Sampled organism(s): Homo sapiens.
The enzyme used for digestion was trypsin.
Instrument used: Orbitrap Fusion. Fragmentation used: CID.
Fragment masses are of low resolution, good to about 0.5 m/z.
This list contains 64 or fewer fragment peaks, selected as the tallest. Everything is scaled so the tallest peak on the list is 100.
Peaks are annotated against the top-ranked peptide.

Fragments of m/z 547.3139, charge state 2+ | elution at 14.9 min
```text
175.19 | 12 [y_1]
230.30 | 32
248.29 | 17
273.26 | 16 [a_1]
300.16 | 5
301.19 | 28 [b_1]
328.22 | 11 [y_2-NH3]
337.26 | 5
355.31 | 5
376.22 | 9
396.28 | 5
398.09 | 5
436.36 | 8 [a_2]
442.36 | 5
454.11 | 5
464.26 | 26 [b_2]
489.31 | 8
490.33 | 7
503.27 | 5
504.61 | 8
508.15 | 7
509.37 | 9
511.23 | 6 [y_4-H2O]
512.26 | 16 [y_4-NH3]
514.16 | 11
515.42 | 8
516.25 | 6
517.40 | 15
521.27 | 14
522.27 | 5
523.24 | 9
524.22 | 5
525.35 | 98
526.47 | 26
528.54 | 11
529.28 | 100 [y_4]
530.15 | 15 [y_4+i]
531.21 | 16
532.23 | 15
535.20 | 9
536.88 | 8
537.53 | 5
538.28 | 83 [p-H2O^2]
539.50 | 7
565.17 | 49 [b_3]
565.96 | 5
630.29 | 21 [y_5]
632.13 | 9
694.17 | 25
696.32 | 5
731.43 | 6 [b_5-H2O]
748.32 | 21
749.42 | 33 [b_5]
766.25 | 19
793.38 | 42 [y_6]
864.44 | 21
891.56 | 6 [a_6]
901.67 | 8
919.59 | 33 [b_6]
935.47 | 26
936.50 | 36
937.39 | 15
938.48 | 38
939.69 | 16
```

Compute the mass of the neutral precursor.
Taking the proton mass 1.00728 off the m/z and then multiplying by 2 gives 1092.613 Da.

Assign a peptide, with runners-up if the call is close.
1. [TMT6plex]-AYTPSK[Acetyl]R | very strong, 99%

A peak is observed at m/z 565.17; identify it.
m/z 565.17 is b_3: the first 3 residues (AYT), charge 1+.

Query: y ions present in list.
y1, y4, y5 and y6.